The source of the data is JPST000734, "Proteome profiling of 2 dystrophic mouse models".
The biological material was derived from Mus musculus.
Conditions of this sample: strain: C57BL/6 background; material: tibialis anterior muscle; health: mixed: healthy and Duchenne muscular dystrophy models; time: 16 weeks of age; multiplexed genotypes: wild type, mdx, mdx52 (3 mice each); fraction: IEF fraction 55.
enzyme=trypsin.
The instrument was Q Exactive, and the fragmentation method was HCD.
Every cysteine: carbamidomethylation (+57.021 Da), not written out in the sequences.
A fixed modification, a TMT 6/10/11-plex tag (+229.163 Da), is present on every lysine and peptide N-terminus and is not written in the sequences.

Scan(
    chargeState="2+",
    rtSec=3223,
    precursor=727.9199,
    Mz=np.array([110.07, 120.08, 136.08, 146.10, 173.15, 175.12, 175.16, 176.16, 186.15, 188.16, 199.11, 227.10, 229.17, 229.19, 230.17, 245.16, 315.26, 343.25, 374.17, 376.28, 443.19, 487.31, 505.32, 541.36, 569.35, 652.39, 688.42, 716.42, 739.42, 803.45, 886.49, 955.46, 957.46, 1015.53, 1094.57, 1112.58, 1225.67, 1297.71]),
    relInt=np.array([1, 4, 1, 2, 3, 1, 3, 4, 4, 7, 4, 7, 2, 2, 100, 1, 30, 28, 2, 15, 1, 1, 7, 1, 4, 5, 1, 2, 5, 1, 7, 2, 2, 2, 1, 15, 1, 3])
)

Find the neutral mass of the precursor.
The neutral mass is 1453.825 Da, from (m/z − 1.00728) × 2.

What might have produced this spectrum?
- LPEFSFEK (0.99)

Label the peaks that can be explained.
y1 376.28 | y2 505.32 | y3 652.39 | y4 739.42 | y5 886.49 | y6 1015.53 | y7 1112.58 | b1 343.25 | b3 569.35 | b4 716.42 | b5 803.45 | y2-H2O 487.31 | y7-H2O 1094.57 | a1 315.26 | a3 541.36 | a4 688.42 | internal PE-CO 199.11 | internal PE 227.10 | internal PEF 374.17 | imm. F 120.08 | whole tag 230.17